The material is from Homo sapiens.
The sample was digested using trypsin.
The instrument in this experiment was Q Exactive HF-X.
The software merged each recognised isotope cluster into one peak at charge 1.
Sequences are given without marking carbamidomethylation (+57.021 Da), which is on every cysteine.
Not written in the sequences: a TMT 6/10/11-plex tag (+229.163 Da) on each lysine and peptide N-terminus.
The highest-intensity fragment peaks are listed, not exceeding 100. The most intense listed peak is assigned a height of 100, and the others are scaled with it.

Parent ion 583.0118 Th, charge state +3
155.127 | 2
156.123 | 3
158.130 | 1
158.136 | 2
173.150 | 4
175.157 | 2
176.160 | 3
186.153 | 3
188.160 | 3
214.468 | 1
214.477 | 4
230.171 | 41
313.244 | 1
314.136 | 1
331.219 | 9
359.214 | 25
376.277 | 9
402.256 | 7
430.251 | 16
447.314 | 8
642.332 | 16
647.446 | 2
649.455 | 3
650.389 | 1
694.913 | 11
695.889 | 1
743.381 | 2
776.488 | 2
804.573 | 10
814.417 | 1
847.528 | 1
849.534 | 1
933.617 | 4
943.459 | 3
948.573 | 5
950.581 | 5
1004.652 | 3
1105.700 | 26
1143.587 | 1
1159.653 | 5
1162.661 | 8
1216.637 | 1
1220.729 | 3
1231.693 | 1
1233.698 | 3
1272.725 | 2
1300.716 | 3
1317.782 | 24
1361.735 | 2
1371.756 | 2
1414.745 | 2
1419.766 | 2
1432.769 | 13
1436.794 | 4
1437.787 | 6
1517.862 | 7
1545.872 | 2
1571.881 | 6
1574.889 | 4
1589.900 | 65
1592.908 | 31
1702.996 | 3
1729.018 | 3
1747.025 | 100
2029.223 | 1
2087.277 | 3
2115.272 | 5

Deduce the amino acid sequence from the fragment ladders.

The precursor ion at m/z 583.0118 carries charge 3+, so its neutral mass is 1746.014 Da.

y series (read from the C-terminus; start 19.018, water plus a proton):
y1 376.277: +357.259 = K(+229.16)
y2 447.314: +71.037 = A
y3 804.573: +357.259 = K(+229.16)
y4 933.617: +129.044 = E
y5 1004.652: +71.035 = A
y6 1105.700: +101.048 = T
y7 1220.729: +115.029 = D
y8 1317.782: +97.053 = P
Difference between MH+ and the last y ion: 429.24 = a gap (could be A + E, after taking off the terminal +229.16, in either order)

Start at 1.007 (a proton) and follow the b series from the N-terminus:
b1 359.214: +358.207 = E with the terminal +229.16
b2 430.251: +71.037 = A
b4 642.332: +212.081 = a gap (could be D + P, in either order)
b5 743.381: +101.049 = T
b6 814.417: +71.036 = A
b7 943.459: +129.042 = E
b8 1300.716: +357.257 = K(+229.16)
b9 1371.756: +71.040 = A
Last b ion to MH+ minus water: 357.25 = K(+229.16)

The peptide EAPDTAEKAK is the match, with a theoretical mass of 1746.013 Da.

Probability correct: 0.99
What each peak is: intact tag 230.171, int PDT 314.136, a1 331.219, b1 359.214, y1 376.277, a2 402.256, b2 430.251, y2 447.314, b4 642.332, y8-H2O++ 650.389, y9++ 694.913, b5 743.381, y3 804.573, b6 814.417, y4 933.617, b7 943.459, y5 1004.652, y6 1105.700, y7 1220.729, a8 1272.725, b8 1300.716, y8 1317.782, b9 1371.756, p 1747.025